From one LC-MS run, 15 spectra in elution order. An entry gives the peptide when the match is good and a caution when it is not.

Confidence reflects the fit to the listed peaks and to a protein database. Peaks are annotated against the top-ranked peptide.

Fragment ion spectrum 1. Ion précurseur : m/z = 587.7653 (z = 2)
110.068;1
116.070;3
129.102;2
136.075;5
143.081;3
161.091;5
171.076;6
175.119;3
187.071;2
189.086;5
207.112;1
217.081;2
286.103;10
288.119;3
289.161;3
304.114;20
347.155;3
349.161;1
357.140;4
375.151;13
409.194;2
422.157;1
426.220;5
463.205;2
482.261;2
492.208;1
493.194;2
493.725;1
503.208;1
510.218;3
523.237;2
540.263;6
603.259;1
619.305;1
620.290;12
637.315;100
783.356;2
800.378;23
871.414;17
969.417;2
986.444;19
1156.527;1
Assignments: 175.119: y1 | 289.161: y2 | 426.220: y3 | 540.263: y4 | 637.315: y5 | 800.378: y6 | 871.414: y7 | 986.444: y8 | 493.725: y8++ | 189.086: b2 | 304.114: b3 | 375.151: b4 | 409.194: y3-NH3 | 523.237: y4-NH3 | 620.290: y5-NH3 | 783.356: y6-NH3 | 969.417: y8-NH3 | 171.076: b2-H2O | 286.103: b3-H2O | 357.140: b4-H2O | 161.091: a2 | 347.155: a4 | 187.071: internal DA | 217.081: internal TD | 288.119: internal TDA | 349.161: internal PNH | 463.205: internal PNHN | 136.075: imm. Y
Call: STDAYPNHNR, very strong, 99%
PTMs: none | Error: -0.2 ppm | Protein: Acetyltransferase component of pyruvate dehydrogenase complex (g.26865, A0A1B6FFH6)

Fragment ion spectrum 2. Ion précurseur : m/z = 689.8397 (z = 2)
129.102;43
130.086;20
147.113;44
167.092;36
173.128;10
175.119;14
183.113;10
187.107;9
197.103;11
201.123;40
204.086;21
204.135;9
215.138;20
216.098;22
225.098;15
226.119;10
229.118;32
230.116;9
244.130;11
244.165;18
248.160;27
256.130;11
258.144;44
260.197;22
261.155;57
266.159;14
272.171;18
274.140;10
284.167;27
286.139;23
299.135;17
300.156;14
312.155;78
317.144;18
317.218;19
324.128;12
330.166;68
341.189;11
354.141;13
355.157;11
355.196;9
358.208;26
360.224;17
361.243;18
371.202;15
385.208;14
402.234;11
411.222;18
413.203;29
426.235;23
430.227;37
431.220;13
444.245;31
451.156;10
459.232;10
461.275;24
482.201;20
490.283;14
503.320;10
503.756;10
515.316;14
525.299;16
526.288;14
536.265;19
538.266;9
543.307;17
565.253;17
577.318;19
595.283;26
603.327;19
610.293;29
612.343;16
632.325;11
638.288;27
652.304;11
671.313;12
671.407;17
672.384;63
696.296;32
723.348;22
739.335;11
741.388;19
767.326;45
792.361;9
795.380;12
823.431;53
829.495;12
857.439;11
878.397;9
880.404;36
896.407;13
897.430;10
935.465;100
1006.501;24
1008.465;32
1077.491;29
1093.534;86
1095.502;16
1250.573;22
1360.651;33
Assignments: 147.113: y1 | 284.167: y2 | 371.202: y3 | 612.343: y5 | 741.388: y6 | 935.465: y7 | 1006.501: y8 | 503.756: y8++ | 1093.534: y9 | 632.325: y11++ | 286.139: b3 | 638.288: b6 | 767.326: b7 | 880.404: b8 | 1008.465: b9 | 1095.502: b10 | 129.102: y1-H2O | 130.086: y1-NH3 | 266.159: y2-H2O | 459.232: y7-H2O++ | 538.266: y9-H2O++ | 355.157: b4-H2O | 1077.491: b10-H2O | 258.144: a3 | 610.293: a6 | 739.335: a7 | 482.201: internal SAH(+57.02)E
Call: DGISAH(+57.02)ELQSHK, moderate, 75% or other, very weak, 25%

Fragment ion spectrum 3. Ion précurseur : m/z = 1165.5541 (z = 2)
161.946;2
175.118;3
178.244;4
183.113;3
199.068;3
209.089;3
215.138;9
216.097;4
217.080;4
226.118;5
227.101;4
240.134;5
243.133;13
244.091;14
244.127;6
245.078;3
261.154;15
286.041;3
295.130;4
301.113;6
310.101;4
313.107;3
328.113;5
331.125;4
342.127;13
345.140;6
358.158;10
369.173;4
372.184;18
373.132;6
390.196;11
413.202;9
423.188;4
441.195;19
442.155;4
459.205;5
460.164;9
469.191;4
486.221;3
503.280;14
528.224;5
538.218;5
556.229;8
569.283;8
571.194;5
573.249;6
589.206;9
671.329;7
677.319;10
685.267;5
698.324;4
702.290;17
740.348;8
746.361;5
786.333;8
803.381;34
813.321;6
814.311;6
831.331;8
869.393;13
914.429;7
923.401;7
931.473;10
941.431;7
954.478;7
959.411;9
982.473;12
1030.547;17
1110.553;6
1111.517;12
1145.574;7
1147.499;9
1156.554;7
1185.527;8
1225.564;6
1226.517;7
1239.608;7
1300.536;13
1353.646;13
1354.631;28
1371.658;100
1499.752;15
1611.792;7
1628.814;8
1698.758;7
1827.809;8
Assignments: no assignments
Call: none found

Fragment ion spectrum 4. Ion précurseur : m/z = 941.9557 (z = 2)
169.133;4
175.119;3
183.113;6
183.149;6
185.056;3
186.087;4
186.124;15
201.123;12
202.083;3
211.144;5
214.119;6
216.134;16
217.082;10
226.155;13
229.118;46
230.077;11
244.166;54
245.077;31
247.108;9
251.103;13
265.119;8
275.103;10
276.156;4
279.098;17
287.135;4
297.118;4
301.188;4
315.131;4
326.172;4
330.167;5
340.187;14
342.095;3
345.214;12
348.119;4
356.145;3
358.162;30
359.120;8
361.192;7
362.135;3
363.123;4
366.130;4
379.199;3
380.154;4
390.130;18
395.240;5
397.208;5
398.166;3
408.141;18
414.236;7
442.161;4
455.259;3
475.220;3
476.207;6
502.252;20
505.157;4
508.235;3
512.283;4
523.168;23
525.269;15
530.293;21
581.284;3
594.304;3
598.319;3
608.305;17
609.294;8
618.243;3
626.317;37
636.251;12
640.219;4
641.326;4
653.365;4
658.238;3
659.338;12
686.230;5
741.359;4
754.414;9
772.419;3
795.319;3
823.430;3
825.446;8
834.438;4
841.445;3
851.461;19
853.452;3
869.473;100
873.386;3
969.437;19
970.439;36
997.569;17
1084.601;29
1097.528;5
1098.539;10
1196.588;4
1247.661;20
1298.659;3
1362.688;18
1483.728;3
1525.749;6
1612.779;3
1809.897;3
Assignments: 244.166: y2 | 345.214: y3 | 530.293: y5 | 659.338: y6 | 772.419: y7 | 869.473: y8 | 997.569: y9 | 1084.601: y10 | 1247.661: y11 | 1362.688: y12 | 1525.749: y13 | 229.118: b2 | 358.162: b3 | 636.251: b5 | 226.155: y2-H2O | 455.259: y4-H2O | 512.283: y5-H2O | 641.326: y6-H2O | 754.414: y7-H2O | 851.461: y8-H2O | 618.243: b5-H2O | 201.123: a2 | 330.167: a3 | 183.149: internal PL-CO | 186.087: internal GQ | 211.144: internal PL | 216.134: internal SK | 217.082: internal DE-CO | 245.077: internal DE | 251.103: internal YS | 279.098: internal YD | 287.135: internal GQT | 297.118: internal EGQ-H2O | 315.131: internal EGQ | 340.187: internal PLE | 348.119: internal DYS-H2O | 366.130: internal DYS | 379.199: internal YSK | 390.130: internal DEY-H2O | 397.208: internal PLEG | 408.141: internal DEY | 442.161: internal YDY | 523.168: internal DEYD | 525.269: internal PLEGQ | 626.317: internal PLEGQT
Call: IDEYDYSKPLEGQTPK, very strong, 99%
PTMs: none | Error: -1.5 ppm

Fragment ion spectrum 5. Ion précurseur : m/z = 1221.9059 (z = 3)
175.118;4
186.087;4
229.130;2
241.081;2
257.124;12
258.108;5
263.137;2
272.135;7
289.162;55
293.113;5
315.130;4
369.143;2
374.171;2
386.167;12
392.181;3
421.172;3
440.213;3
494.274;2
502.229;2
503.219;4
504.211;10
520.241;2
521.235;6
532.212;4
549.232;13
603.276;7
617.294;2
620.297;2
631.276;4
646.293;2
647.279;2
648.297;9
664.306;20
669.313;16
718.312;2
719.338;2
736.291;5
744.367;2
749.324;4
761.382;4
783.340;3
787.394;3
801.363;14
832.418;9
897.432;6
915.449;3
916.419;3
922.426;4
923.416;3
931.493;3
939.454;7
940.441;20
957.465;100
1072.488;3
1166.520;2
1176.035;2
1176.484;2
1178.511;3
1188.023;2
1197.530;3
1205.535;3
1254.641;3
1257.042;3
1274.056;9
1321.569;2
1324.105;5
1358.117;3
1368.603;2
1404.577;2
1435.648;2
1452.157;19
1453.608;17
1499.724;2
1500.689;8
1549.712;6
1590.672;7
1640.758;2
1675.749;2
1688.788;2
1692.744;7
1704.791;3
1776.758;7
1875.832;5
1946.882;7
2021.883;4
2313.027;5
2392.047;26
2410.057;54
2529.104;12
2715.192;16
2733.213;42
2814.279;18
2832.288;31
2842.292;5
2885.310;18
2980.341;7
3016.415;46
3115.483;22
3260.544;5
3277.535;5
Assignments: 175.118: y1 | 289.162: y2 | 664.306: y5 | 957.465: y7 | 1072.488: y8 | 1692.744: y13 | 2021.883: y16 | 2313.027: y18 | 2410.057: y19 | 1205.535: y19++ | 1274.056: y20++ | 2733.213: y22 | 2832.288: y23 | 1452.157: y24++ | 3016.415: y25 | 3115.483: y26 | 257.124: b3 | 386.167: b4 | 549.232: b5 | 648.297: b6 | 761.382: b7 | 832.418: b8 | 931.493: b9 | 1254.641: b12 | 1500.689: b26++ | 3260.544: b28 | 272.135: y2-NH3 | 646.293: y5-H2O | 647.279: y5-NH3 | 939.454: y7-H2O | 940.441: y7-NH3 | 1321.569: y10-NH3 | 1675.749: y13-NH3 | 2392.047: y19-H2O | 2529.104: y20-H2O | 2715.192: y22-H2O | 1358.117: y22-H2O++ | 2814.279: y23-H2O | 2885.310: y24-H2O | 1499.724: y25-H2O++ | 1549.712: y26-NH3++ | 369.143: b4-NH3 | 532.212: b5-NH3 | 631.276: b6-NH3 | 744.367: b7-NH3 | 229.130: a3 | 521.235: a5 | 186.087: internal GQ | 258.108: internal QE | 263.137: internal YV | 293.113: internal EY | 315.130: internal GQE | 374.171: internal EYV-H2O | 392.181: internal EYV | 421.172: internal QEY | 520.241: internal QEYV | 718.312: internal PYQNSQ | 736.291: internal PEQHED
Call: AGQEYVLAVSVHPYQNSQPEQHEDHRPYDNR, very strong, 99%
PTMs: none | Error: +2.0 ppm | Protein: Hemocyanin C-terminal domain-containing protein (g.21748, A0A1B6F5E8)

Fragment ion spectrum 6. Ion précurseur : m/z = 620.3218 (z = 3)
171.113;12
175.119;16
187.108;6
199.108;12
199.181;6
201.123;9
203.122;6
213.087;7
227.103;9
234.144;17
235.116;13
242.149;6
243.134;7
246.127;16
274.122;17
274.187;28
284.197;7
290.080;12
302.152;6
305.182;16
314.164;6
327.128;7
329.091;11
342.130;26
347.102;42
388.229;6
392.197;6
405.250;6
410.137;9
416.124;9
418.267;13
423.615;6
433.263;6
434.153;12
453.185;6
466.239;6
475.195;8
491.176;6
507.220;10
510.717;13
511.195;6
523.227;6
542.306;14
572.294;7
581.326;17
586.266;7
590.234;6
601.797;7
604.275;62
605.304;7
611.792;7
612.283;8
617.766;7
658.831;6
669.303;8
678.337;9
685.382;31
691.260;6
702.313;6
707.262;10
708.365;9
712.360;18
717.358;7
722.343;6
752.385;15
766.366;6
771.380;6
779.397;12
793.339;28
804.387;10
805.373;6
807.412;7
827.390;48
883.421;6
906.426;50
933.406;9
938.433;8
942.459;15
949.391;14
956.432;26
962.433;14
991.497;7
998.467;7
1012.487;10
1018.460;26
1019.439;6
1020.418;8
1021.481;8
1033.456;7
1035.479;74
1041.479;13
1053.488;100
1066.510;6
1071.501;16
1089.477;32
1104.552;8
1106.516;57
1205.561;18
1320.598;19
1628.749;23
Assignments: 392.197: y3 | 507.220: y4 | 604.275: y5 | 717.358: y6 | 804.387: y7 | 572.294: b6 | 685.382: b7
Call: AKETAALIQESLPN(+0.98)NMK, weak, 50% or other, weak, 50%

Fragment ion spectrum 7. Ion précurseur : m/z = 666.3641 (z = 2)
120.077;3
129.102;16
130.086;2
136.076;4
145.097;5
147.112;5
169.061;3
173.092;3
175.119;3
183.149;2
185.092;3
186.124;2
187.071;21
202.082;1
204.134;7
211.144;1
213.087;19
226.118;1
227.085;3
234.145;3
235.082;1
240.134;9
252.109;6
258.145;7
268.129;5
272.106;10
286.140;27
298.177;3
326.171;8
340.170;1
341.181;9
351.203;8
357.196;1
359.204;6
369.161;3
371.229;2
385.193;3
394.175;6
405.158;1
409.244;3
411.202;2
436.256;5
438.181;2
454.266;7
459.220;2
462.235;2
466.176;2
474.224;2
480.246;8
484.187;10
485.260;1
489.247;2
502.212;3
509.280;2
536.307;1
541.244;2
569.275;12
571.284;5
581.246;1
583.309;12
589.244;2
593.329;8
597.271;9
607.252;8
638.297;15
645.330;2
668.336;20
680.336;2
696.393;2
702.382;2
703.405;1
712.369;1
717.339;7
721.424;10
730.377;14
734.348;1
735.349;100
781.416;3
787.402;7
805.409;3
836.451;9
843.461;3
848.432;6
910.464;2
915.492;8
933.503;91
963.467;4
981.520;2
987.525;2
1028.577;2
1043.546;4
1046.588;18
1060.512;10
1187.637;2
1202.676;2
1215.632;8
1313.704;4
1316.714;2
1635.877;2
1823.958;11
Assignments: 147.112: y1 | 204.134: y2 | 351.203: y3 | 480.246: y4 | 593.329: y5 | 721.424: y6 | 836.451: y7 | 933.503: y8 | 1046.588: y9 | 1202.676: y11 | 187.071: b2 | 286.140: b3 | 981.520: b9 | 129.102: y1-H2O | 130.086: y1-NH3 | 186.124: y2-H2O | 462.235: y4-H2O | 915.492: y8-H2O | 1028.577: y9-H2O | 169.061: b2-H2O | 268.129: b3-H2O | 258.145: a3 | 326.171: internal LPD | 341.181: internal PDK | 371.229: internal KLE | 454.266: internal LPDK | 583.309: internal PDKLE | 730.377: internal PDKLEF
Call: EGVLPDKLEFGK, moderate, 75% or other, very weak, 25%

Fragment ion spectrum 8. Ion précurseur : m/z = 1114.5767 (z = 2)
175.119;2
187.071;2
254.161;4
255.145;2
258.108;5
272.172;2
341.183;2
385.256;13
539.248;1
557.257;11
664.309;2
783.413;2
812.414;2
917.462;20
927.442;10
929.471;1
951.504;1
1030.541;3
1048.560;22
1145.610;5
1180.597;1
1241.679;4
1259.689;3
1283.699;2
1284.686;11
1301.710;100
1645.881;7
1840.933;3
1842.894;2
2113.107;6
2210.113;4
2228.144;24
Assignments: 175.119: y1 | 272.172: y2 | 385.256: y3 | 783.413: y6 | 951.504: y8 | 1048.560: y9 | 1301.710: y11 | 1645.881: y14 | 2113.107: y19 | 187.071: b2 | 258.108: b3 | 812.414: b8 | 927.442: b9 | 1180.597: b11 | 254.161: y2-H2O | 255.145: y2-NH3 | 1030.541: y9-H2O | 1283.699: y11-H2O | 1284.686: y11-NH3 | 1840.933: y16-NH3 | 2228.144: precursor | 557.257: internal PDK(+14.02)SD | 664.309: internal PPAPWD
Call: DAAIPDK(+14.02)SDPRPPAPWDLPR, weak, 55% or DAAIPDKSD(+14.02)PRPPAPWDLPR, very weak, 20% or DAAIPD(+14.02)KSDPRPPAPWDLPR, very weak, 10%
The fragments leave the site open.

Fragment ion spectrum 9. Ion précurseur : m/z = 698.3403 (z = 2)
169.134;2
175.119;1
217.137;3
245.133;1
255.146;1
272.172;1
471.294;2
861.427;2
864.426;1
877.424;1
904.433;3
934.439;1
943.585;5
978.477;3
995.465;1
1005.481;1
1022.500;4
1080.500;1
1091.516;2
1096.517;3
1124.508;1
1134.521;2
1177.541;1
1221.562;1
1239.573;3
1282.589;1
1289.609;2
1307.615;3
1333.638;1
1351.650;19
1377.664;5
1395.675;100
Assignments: 175.119: y1 | 272.172: y2 | 1282.589: y11 | 245.133: b2 | 1124.508: b10 | 1221.562: b11 | 255.146: y2-NH3 | 1134.521: y10-NH3 | 217.137: a2 | 1096.517: a10 | 1395.675: precursor
Call: LMETPANLMTPR plus a sodium ion in place of a proton (+21.982 Da), site not determined, weak, 40% or other, weak, 60%

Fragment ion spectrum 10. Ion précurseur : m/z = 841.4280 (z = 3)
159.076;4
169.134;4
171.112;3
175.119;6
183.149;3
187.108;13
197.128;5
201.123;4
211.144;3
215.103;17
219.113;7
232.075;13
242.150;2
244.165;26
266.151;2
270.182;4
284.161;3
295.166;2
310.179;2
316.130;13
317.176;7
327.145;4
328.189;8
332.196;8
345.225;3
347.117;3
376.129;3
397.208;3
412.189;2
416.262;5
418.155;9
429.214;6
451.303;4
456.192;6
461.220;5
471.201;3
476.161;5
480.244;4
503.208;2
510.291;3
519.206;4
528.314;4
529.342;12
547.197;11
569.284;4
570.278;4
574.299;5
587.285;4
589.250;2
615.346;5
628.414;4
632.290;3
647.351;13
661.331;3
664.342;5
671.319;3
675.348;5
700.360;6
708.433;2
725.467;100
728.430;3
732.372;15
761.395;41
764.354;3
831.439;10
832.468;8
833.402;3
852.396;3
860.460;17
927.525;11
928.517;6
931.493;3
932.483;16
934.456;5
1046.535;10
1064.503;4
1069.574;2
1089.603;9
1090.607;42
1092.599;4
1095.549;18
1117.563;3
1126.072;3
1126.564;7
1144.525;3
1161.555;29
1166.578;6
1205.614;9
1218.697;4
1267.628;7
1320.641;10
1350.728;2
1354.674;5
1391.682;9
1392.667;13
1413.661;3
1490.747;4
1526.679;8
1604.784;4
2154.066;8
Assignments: 175.119: y1 | 345.225: y3 | 416.262: y4 | 529.342: y5 | 628.414: y6 | 725.467: y7 | 927.525: y9 | 1205.614: y11 | 1320.641: y12 | 1391.682: y13 | 1490.747: y14 | 1604.784: y15 | 2154.066: y20 | 1126.072: y21++ | 159.076: b2 | 708.433: y7-NH3 | 1117.563: y21-NH3++ | 244.165: a3 | 242.150: internal LAG | 510.291: internal PPITT | 647.351: internal PPITTH | 664.342: internal PITTHN | 1126.564: y21++ 13C
Call: TGLPPITTHNVADDYSDPVLAGIR, strong, 90%
PTMs: none | Error: -7.6 ppm

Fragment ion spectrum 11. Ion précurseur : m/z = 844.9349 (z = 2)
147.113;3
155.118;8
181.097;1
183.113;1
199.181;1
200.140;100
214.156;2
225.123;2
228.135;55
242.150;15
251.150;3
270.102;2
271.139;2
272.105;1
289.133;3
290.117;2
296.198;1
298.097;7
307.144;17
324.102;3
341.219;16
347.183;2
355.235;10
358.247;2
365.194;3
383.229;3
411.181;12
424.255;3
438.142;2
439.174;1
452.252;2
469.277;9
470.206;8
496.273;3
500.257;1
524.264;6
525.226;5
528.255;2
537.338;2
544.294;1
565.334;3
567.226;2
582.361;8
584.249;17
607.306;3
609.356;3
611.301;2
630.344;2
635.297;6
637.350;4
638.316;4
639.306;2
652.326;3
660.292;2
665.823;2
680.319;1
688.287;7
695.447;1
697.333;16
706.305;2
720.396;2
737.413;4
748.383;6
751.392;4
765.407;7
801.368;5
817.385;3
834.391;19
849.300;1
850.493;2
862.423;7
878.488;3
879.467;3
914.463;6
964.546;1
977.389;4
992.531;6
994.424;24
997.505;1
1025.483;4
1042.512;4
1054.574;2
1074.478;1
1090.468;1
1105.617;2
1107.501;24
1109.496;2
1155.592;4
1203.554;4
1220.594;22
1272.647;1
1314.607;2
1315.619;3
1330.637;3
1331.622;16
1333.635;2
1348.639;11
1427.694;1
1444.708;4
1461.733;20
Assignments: 147.113: y1 | 307.144: y2 | 470.206: y3 | 584.249: y4 | 697.333: y5 | 834.391: y6 | 994.424: y7 | 1107.501: y8 | 1220.594: y9 | 1348.639: y10 | 1461.733: y11 | 228.135: b2 | 341.219: b3 | 469.277: b4 | 582.361: b5 | 695.447: b6 | 992.531: b8 | 1105.617: b9 | 289.133: y2-H2O | 290.117: y2-NH3 | 567.226: y4-NH3 | 977.389: y7-NH3 | 1203.554: y9-NH3 | 1331.622: y10-NH3 | 1444.708: y11-NH3 | 452.252: b4-NH3 | 565.334: b5-NH3 | 200.140: a2 | 214.156: internal IQ-CO | 242.150: internal IQ | 251.150: internal HL | 270.102: internal C(+57.02)H-CO | 298.097: internal C(+57.02)H | 324.102: internal YC(+57.02) | 355.235: internal IIQ | 365.194: internal HLN | 411.181: internal LC(+57.02)H | 438.142: internal NYC(+57.02) | 524.264: internal LLC(+57.02)H | 525.226: internal C(+57.02)HLN | 528.255: internal HLNY
Call: (+57.02)-GIIQLLC(+57.02)HLNYC(+57.02)K, moderate, 70% or other, very weak, 30%

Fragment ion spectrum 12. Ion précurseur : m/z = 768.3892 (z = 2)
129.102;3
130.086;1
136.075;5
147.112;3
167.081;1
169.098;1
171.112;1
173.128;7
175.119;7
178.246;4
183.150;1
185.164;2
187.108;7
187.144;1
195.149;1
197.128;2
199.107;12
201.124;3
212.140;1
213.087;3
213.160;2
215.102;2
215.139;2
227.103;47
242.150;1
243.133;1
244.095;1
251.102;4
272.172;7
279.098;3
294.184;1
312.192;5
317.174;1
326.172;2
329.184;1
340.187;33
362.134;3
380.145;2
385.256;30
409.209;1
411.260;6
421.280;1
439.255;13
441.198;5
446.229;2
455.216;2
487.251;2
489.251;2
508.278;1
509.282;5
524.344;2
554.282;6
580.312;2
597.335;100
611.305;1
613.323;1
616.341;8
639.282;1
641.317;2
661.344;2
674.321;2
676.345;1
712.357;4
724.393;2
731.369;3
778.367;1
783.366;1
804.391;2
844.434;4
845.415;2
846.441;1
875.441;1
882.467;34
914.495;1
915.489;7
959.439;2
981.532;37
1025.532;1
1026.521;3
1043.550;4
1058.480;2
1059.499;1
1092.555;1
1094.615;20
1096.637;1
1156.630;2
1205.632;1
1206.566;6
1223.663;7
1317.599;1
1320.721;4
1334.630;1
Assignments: 175.119: y1 | 616.341: y6 | 731.369: y7 | 915.489: y9 | 1043.550: y10 | 1156.630: y11 | 279.098: b2 | 380.145: b3 | 1025.532: y10-H2O | 1026.521: y10-NH3 | 362.134: b3-H2O | 959.439: b9-H2O | 251.102: a2 | 136.075: imm. Y
Call: DYTLQALN(+0.98)GLGVDR, strong, 90%
PTMs: deamidation on N8 | Error: +0.7 ppm

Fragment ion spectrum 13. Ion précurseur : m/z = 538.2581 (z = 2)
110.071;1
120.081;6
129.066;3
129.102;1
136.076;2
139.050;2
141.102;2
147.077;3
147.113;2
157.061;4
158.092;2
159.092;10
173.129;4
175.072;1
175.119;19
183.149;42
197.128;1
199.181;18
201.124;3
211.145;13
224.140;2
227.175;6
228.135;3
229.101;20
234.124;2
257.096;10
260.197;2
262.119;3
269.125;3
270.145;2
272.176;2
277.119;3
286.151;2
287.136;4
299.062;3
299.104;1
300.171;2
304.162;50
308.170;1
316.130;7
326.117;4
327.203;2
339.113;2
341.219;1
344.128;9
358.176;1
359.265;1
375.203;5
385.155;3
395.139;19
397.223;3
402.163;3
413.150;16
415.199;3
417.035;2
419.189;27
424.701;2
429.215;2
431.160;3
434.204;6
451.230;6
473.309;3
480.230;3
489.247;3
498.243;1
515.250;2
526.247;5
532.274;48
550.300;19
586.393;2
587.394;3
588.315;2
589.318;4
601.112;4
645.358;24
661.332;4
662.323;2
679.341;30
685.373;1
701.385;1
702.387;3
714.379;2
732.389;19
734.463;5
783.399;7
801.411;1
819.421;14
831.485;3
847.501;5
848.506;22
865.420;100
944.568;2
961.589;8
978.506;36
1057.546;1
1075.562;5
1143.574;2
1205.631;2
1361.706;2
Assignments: 175.119: y1 | 304.162: y2 | 419.189: y3 | 532.274: y4 | 645.358: y5 | 732.389: y6 | 819.421: y7 | 257.096: b2 | 344.128: b3 | 431.160: b4 | 158.092: y1-NH3 | 286.151: y2-H2O | 287.136: y2-NH3 | 402.163: y3-NH3 | 515.250: y4-NH3 | 714.379: y6-H2O | 801.411: y7-H2O | 326.117: b3-H2O | 413.150: b4-H2O | 229.101: a2 | 316.130: a3
Call: C(+39.99)LSSLIDER, moderate, 75% or other, very weak, 25%

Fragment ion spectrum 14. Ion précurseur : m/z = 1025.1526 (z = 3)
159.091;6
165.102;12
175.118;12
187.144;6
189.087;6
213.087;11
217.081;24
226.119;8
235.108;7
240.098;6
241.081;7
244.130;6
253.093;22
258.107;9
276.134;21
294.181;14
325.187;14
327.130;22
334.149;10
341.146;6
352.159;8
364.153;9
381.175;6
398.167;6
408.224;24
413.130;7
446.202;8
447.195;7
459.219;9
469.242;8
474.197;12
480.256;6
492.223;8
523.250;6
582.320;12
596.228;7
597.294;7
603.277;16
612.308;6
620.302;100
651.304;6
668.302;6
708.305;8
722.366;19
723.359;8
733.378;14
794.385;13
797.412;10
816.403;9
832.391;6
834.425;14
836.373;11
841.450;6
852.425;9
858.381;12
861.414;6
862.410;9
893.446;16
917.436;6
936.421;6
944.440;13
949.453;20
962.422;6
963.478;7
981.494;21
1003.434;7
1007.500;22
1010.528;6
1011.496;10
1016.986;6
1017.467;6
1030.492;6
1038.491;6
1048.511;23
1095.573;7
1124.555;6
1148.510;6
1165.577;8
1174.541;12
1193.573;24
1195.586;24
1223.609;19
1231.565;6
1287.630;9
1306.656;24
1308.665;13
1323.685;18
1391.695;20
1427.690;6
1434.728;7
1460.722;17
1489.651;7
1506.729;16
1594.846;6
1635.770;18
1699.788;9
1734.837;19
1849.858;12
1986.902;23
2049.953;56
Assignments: 294.181: y2 | 408.224: y3 | 523.250: y4 | 620.302: y5 | 733.378: y6 | 834.425: y7 | 981.494: y8 | 1323.685: y11 | 217.081: b2 | 364.153: b3 | 603.277: y5-NH3 | 963.478: y8-H2O | 1306.656: y11-NH3 | 722.366: y12-NH3++ | 1010.528: y17-H2O++ | 474.197: b4-H2O | 189.087: a2 | 226.119: internal AAT-H2O | 244.130: internal AAT | 258.107: internal DAA | 327.130: internal PDN | 480.256: internal HTQI
Call: TDFQEGDAATLYN(+0.98)SVHTQIFTLPDNFK, moderate, 80% or other, very weak, 20%

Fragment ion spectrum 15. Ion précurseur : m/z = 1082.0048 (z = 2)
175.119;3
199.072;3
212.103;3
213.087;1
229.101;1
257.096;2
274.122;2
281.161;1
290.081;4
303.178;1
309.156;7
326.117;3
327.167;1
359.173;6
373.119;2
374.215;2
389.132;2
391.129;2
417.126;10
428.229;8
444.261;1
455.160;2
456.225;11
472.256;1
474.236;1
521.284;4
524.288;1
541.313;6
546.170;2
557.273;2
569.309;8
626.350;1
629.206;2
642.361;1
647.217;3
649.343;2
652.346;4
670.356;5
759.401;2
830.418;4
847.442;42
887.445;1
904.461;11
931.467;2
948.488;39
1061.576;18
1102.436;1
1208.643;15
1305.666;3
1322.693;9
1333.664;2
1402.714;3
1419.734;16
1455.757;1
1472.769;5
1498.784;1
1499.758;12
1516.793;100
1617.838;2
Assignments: no assignments
Call: not identified

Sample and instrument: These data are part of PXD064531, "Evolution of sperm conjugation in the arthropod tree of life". The sample: organism: Cuerna striata; material: spermatostyles (pooled from several males); extract: SDS-PAGE gel slice, in-gel tryptic digest; fraction: gel slice 3. Enzyme: trypsin. Spectrometer: Orbitrap Fusion Lumos.